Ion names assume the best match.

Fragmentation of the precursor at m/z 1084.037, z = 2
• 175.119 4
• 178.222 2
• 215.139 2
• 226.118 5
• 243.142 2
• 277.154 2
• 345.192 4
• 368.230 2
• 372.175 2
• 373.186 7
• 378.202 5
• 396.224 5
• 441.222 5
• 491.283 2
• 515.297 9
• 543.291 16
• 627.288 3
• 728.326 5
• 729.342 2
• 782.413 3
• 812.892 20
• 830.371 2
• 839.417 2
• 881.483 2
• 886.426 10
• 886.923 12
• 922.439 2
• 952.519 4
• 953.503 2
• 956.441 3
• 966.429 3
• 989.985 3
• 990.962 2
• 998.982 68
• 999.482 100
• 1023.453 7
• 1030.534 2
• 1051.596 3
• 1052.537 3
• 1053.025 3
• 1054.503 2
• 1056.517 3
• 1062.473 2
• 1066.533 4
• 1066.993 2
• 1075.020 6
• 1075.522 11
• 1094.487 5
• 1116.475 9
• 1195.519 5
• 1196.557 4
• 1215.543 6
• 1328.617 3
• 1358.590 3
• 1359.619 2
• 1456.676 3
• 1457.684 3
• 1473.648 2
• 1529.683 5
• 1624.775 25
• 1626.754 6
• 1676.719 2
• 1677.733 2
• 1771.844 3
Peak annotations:
- 175.119: y(1)+
- 441.222: y(3)+
- 627.288: y(5)+
- 728.326: y(6)+
- 956.441: y(8)+
- 1116.475: y(9)+
- 1215.543: y(10)+
- 1328.617: y(11)+
- 1456.676: y(12)+
- 1624.775: y(14)+
- 812.892: y(14)++
- 1771.844: y(15)+
- 886.426: y(15)++
- 998.982: y(18)++
- 396.224: b(5)+
- 543.291: b(6)+
- 952.519: b(10)+
- 1051.596: b(11)+
- 989.985: y(18)-H2O++
- 368.230: a(5)+
- 515.297: a(6)+
- 1075.020: prec-H2O++
- 1075.522: prec-NH3++
- 226.118: int(PGA)
- 373.186: int(PGAF)
- 886.923: y(15)++ M+1
- 999.482: y(18)++ M+1
- 1457.684: y(12)+ M+1
Rank 1: GLPGAFPAQLVC[Carbamidomethyl]EVTGEHER, secure
PTMs: carbamidomethylation on C12
Calculated monoisotopic mass: 2166.0528 Da
Matched intensity: 77%
Observed mass: 2166.059 Da

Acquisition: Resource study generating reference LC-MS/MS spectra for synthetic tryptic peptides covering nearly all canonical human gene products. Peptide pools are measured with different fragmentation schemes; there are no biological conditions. Recorded for this sample: run type: standard. Fragment ions were generated by HCD. Source: synthetic peptides.